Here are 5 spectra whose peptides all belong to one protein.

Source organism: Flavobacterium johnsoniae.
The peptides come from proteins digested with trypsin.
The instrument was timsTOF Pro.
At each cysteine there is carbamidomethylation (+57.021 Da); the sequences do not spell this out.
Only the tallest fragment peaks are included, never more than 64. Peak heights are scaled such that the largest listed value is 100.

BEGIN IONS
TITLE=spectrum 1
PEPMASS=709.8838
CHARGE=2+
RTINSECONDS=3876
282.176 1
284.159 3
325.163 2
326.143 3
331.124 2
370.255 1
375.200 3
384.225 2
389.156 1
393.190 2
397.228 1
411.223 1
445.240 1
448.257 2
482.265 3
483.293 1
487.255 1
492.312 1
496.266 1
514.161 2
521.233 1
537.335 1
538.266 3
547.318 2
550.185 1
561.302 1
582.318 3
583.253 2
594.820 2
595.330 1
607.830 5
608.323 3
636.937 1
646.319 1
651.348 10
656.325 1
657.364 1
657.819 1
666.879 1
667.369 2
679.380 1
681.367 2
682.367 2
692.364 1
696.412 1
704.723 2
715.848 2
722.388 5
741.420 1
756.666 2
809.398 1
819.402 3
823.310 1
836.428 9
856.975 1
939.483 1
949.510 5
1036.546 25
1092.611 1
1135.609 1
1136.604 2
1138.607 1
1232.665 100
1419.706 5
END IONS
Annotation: 375.200 = y3 +AER | 538.266 = y4 +Y | 651.348 = y5 +I | 722.388 = y6 +A | 836.428 = y7 +N | 949.510 = y8 +L | 1036.546 = y9 +S | 1135.609 = y10 +V | 1232.665 = y11 +P | 284.159 = b3 +SVP | 521.233 = y4-NH3 | 819.402 = y7-NH3 | 607.830 = y11-H2O++ | 608.323 = y11-NH3++ | 657.364 = y12-H2O++ | 679.380 = b7-H2O
Possible sequences:
- SVPVSLNAIYAER	secure

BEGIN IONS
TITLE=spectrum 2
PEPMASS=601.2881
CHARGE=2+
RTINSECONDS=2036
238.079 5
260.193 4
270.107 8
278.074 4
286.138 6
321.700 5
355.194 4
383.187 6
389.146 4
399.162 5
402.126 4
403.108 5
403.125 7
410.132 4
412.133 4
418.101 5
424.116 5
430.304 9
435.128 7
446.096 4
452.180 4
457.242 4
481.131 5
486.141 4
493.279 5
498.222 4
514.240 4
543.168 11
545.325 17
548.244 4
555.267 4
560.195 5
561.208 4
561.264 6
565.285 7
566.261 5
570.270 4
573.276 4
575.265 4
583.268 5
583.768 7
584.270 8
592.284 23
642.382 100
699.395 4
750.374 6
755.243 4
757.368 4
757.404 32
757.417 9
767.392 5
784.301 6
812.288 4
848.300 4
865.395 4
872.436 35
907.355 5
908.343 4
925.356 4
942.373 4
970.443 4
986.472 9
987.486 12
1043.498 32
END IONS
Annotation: 260.193 = y2 +LK | 430.304 = y4 +GL | 545.325 = y5 +N[+0.9840] | 642.382 = y6 +P | 321.700 = y6++ | 757.404 = y7 +D | 872.436 = y8 +D | 986.472 = y9 +N | 1043.498 = y10 +G | 560.195 = b6 | 942.373 = b10 | 543.168 = b6-NH3 | 755.243 = b8-NH3 | 925.356 = b10-NH3 | 592.284 = precursor-H2O++ | 270.107 = int. PN[+0.9840]G | 286.138 = int. N[+0.9840]GL | 402.126 = int. GNDD
Possible sequences:
- GTGNDDPN[+0.9840]GLLK	secure

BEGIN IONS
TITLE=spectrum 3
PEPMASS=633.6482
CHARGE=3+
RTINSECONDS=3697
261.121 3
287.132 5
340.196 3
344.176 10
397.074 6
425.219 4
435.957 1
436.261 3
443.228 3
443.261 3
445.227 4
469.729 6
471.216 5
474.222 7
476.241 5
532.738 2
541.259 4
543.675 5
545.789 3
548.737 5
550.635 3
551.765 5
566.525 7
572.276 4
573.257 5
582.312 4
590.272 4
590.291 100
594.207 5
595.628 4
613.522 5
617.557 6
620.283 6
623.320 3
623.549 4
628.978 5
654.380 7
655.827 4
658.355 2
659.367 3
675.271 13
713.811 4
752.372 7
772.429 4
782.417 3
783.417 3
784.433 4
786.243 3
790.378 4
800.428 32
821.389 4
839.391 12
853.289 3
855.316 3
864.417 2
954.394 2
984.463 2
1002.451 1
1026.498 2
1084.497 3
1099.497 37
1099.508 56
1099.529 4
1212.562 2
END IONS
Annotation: 476.241 = y4 | 623.320 = y5 +F | 752.372 = y6 +E | 839.391 = y7 +S | 1002.451 = y8 +Y | 1099.508 = y9 +P | 443.228 = b4 | 590.291 = b5 +F | 344.176 = b6++ +P | 800.428 = b7 +I | 821.389 = y7-H2O | 541.259 = y9-H2O++ | 425.219 = b4-H2O | 572.276 = b5-H2O | 573.257 = b5-NH3 | 287.132 = b5-NH3++ | 782.417 = b7-H2O | 783.417 = b7-NH3 | 261.121 = int. PY
Possible sequences:
- KNEAFPIPYSEFNNTK	secure

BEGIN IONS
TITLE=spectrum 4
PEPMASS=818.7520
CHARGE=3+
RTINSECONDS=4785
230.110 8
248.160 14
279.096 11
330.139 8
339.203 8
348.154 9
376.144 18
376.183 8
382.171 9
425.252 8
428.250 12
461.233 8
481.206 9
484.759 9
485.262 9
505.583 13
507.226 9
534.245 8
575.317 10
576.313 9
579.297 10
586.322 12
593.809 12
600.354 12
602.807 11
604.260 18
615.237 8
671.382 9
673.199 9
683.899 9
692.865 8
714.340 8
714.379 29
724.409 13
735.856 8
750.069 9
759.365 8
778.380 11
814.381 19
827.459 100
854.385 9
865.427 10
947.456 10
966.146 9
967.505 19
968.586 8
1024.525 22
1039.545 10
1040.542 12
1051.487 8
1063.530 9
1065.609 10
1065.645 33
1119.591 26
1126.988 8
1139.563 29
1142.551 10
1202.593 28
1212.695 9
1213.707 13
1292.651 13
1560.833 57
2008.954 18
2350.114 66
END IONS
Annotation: 248.160 = y2 +TK | 724.409 = y6 | 967.505 = y8 +WG | 1024.525 = y9 +G | 1139.563 = y10 +N[+0.9840] | 814.381 = y14++ | 1063.530 = y20++ | 586.322 = b6 | 714.379 = b8 +AG | 827.459 = b9 +L | 1039.545 = b11 +PD | 1202.593 = b12 +Y | 2008.954 = b19 | 735.856 = b15-NH3++ | 339.203 = int. AGLP | 604.260 = int. PDYIN[+0.9840] | 1040.542 = b11 iso1
Possible sequences:
- KEAGVTAGLPDYIN[+0.9840]GWGFMVVTK	secure

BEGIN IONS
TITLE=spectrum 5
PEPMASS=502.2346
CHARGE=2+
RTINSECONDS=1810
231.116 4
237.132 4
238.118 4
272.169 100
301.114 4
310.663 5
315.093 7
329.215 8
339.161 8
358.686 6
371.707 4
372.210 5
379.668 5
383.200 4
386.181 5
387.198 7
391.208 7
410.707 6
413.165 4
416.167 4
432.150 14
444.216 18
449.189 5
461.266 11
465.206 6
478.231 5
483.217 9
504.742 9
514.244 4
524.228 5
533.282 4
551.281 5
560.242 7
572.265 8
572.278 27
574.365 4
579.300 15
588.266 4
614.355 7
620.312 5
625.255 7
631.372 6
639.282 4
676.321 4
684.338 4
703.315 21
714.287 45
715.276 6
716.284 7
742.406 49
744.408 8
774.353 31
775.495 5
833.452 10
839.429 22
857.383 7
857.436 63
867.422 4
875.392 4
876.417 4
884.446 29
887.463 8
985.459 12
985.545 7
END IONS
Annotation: 272.169 = y2 +PR | 387.198 = y3 +D | 444.216 = y4 +G | 572.278 = y5 +Q | 703.315 = y6 +M | 774.353 = y7 +A | 875.392 = y8 +T | 560.242 = b5 | 857.383 = y8-H2O | 714.287 = b7-H2O | 715.276 = b7-NH3 | 301.114 = int. QGD | 432.150 = int. MQGD
Possible sequences:
- QTAMQGDPR	secure

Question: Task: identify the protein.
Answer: Starch-binding associating with outer membrane (SAMN05444388_101373, A0A1M5GES7).

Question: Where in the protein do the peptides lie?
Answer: KEAGVTAGLPDYINGWGFMVVTK (314-336), QTAMQGDPR (339-347), GTGNDDPNGLLK (360-371), SVPVSLNAIYAER (444-456), KNEAFPIPYSEFNNTK (489-504).

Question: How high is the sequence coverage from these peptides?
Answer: 73 of 511 residues (14%).